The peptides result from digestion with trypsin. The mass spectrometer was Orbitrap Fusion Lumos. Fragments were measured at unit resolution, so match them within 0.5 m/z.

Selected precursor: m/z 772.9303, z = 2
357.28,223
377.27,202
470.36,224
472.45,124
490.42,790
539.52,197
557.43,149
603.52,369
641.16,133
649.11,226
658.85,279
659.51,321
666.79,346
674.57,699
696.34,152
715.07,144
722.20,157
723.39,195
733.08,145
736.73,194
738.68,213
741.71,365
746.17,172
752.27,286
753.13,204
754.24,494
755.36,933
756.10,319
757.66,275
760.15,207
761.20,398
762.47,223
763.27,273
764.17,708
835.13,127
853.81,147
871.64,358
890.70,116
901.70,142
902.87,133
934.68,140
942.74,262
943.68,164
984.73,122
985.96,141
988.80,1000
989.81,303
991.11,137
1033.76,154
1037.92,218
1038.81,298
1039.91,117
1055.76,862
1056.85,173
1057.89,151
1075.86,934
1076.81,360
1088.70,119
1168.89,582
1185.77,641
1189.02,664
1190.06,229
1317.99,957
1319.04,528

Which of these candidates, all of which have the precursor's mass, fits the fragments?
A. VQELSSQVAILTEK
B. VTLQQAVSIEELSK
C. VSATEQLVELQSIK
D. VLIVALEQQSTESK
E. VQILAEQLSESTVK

The answer is A.

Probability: 99%
Peak identities:
- y9, 988.80
- y12, 1317.99
- y10, 1075.86
- b10, 1055.76
- y4, 490.42
- precursor-18^2, 764.17
- y6, 674.57
- y11, 1189.02
- b11, 1168.89
- y12+i, 1319.04
- y5, 603.52
- y10+i, 1076.81
- b8, 871.64
- y12^2, 659.51
- y9+i, 989.81
- b10-17, 1038.81
- b9, 942.74
- y11+i, 1190.06
- b4, 470.36
- b3, 357.28
- y3, 377.27
- b5-18, 539.52
- b10+i, 1056.85
- b9+i, 943.68
- b5, 557.43
- y8, 901.70
- y4-18, 472.45
- b10-17+i, 1039.91